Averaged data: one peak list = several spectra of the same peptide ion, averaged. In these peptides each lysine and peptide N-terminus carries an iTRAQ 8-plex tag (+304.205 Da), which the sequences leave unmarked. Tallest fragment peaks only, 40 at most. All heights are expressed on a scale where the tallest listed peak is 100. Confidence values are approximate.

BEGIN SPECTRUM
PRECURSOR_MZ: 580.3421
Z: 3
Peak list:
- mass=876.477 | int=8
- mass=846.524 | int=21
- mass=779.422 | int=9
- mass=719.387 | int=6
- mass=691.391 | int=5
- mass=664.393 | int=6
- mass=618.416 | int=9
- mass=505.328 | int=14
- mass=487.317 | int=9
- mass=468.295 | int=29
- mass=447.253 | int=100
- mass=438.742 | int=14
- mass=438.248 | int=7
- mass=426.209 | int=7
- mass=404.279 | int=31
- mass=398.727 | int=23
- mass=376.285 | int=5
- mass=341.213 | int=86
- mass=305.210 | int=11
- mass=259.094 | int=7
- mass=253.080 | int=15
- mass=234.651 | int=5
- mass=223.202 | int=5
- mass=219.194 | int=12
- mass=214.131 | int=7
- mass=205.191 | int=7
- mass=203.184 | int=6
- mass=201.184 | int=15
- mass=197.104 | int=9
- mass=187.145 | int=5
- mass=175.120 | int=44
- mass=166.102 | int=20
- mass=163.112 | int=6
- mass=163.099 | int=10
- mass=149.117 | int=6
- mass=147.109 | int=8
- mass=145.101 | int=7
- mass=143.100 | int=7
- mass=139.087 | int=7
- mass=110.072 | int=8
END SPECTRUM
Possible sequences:
1. VTIIDPN[+0.9840]GRPPVR, near certain
PTMs: deamidation on N7
Chemical formula: C70[13C]7H131N22[15N]O22
Bonds covered: 8 of 12
Protein match: Intermembrane phospholipid transport system binding protein MlaC (mlaC, P0ADV7)
Species: Escherichia coli
Ions assigned: y1 at 175.120; int(GR) at 214.131; y4 2+ at 234.651; cleaved tag at 305.210; y6 2+ at 341.213; a1 at 376.285; y7 2+ at 398.727; b1 at 404.279; int(PN[+0.9840]GR) at 426.209; y8-NH3 2+ at 438.742; y8 2+ at 447.253; y4 at 468.295; b2-H2O at 487.317; b2 at 505.328; b3 at 618.416; y6-NH3 at 664.393; y7-NH3 at 779.422; b5 at 846.524; y8-NH3 at 876.477

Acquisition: Organism(s): Escherichia coli. Fragmentation was carried out by HCD.